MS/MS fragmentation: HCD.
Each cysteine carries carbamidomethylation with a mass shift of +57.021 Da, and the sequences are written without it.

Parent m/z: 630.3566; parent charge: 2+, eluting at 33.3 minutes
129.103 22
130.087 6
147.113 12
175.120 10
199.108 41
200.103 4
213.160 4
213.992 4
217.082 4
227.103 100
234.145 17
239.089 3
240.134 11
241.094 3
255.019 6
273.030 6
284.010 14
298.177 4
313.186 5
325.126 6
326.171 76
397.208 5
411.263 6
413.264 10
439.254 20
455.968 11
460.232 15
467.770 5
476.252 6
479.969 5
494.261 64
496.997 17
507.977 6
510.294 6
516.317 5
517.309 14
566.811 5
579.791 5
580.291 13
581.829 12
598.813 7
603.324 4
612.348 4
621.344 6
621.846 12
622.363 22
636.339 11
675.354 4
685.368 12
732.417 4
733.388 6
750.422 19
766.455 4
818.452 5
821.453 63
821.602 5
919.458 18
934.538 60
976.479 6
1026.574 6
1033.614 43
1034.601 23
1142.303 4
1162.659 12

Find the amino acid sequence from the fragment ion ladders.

Since the precursor at m/z 630.3566 has charge 2+, its neutral mass is 1258.699 Da.

y ladder from the C-terminus, baseline water + proton = 19.018:
y1 147.113: +128.095 = K
y2 234.145: +87.032 = S
y3 397.208: +163.063 = Y
y4 494.261: +97.053 = P
y5 622.363: +128.102 = K
y6 750.422: +128.059 = Q
y7 821.453: +71.031 = A
y8 934.538: +113.085 = L/I
y9 1033.614: +99.076 = V
y10 1162.659: +129.045 = E
The last y ion falls 97.05 short of MH+, which corresponds to P

We read the b series from the N-terminus, starting from a proton (1.007):
b2 227.103: +226.096 = a gap that fits E + P (order open)
b3 326.171: +99.068 = V
b4 439.254: +113.083 = L/I
b5 510.294: +71.040 = A
b7 766.455: +256.161 = a gap that fits K + Q (order open)
b9 1026.574: +260.119 = a gap that fits L/I + M(+15.99), or P + Y (order open)
Gap between the last b ion and the whole peptide (MH+, less water): 215.12 = a gap that fits K + S (order open)

The matched peptide reads PEVLAQKPYSK and has a calculated mass of 1258.692 Da. Note that the steps do not separate L from I.

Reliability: 99%
What each peak is: 147.113 y1; 234.145 y2; 397.208 y3; 494.261 y4; 622.363 y5; 750.422 y6; 821.453 y7; 934.538 y8; 467.770 y8++; 1033.614 y9; 517.309 y9++; 1162.659 y10; 581.829 y10++; 227.103 b2; 326.171 b3; 439.254 b4; 510.294 b5; 766.455 b7; 1026.574 b9; 129.103 y1-H2O; 130.087 y1-NH3; 476.252 y4-H2O; 732.417 y6-H2O; 733.388 y6-NH3; 199.108 a2; 298.177 a3; 411.263 a4; 621.344 parent-H2O++; 621.846 parent-NH3++; 200.103 AQ internal; 213.160 VL internal; 313.186 LAQ internal